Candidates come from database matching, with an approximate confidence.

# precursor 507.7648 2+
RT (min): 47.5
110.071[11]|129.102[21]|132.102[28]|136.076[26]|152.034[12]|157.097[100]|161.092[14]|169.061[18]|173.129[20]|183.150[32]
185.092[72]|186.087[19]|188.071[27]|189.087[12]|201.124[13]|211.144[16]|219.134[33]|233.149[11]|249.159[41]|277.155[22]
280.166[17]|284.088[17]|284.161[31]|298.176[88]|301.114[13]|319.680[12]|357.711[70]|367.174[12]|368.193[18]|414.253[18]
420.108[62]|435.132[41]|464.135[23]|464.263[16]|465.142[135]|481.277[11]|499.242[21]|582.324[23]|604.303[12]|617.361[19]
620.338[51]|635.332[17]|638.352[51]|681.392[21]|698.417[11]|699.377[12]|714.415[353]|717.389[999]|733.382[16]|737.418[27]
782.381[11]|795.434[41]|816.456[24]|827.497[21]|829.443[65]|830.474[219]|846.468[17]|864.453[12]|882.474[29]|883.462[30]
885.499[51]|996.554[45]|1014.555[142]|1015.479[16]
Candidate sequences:
* GQDPERVTL (0.98)
Mods: none | Chemical formula: C42H71N13O16 | Precursor error: +0.9 ppm | Taxon: Homo sapiens | Precursor neutral mass: 1013.515 Da
Fragment matches:
  132.102 y1
  169.061 b2-NH3
  186.087 b2
  233.149 y2
  284.088 b3-NH3
  301.114 b3
  357.711 y6^2
  617.361 y5
  714.415 y6
  782.381 b7
  829.443 y7

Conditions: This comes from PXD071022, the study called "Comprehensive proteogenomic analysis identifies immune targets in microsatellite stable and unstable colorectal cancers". Sample species: Homo sapiens. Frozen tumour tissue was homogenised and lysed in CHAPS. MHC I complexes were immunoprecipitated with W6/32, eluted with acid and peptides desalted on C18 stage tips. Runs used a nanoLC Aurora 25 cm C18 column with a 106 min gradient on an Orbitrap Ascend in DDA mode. No digest: the peptides were measured without adding a protease. Spectra from Orbitrap Ascend.